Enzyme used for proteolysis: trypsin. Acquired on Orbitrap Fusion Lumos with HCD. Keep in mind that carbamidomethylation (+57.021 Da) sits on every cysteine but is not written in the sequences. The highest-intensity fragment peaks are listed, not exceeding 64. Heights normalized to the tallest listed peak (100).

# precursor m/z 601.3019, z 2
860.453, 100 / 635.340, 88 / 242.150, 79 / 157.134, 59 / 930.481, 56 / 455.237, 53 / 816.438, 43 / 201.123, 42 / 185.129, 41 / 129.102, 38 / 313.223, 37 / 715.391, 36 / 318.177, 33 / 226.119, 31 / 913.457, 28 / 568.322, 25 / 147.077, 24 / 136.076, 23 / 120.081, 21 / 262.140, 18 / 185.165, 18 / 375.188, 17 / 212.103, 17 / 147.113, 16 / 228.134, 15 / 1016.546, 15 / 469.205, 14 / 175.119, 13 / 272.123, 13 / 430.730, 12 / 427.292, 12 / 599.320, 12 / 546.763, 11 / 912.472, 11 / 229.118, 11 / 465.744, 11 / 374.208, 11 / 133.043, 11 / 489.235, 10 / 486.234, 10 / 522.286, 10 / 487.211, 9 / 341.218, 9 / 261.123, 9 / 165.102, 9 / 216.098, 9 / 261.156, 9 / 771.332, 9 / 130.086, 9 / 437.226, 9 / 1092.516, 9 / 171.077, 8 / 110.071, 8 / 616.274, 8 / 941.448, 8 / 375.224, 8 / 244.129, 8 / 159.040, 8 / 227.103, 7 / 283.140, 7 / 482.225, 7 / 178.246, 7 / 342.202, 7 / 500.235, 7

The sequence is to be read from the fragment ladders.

Precursor: m/z 601.3019; charge: 2+; neutral mass: 1200.589 Da.

From a start of water plus a proton (19.018), the y ions read from the C-terminal end:
y1 147.113: +128.095 = K
y2 261.156: +114.043 = N
y3 318.177: +57.021 = G
y4 455.237: +137.060 = H
y5 568.322: +113.085 = L/I
y6 715.391: +147.069 = F
y7 816.438: +101.047 = T
y8 930.481: +114.043 = N
From the last y ion to the intact peptide (MH+): 271.12 = possibly D + R (order not shown)

Stepping through the b ions from the N-terminus, beginning from a proton (1.007):
b1 159.040: +158.033 = D with the terminal +43.01
b2 272.123: +113.083 = L/I
b4 487.211: +215.088 = possibly N + T, or Q + S (order not shown)
b ion 941.448: +454.237 = residues not identified by this step
How far from the last b ion to MH+ minus water? 242.14 = possibly E + L/I, or K + N (order not shown)

Peptide match (+43.01)-DINTFIHGNK; calc. mass 1200.589 Da. Caveat: nothing in these steps tells L from I.

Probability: 0.85
Fragment matches:
y1 147.11
y2 261.16
y3 318.18
y4 455.24
y5 568.32
y6 715.39
y7 816.44
y8 930.48
y8(2+) 465.74
y9(2+) 522.29
b1 159.04
b2 272.12
b4 487.21
b8 941.45
y1-18 129.10
y1-17 130.09
y4-18 437.23
y8-18 912.47
y8-17 913.46
b4-18 469.21
b5-18 616.27
a2 244.13
immonium H 110.07
immonium F 120.08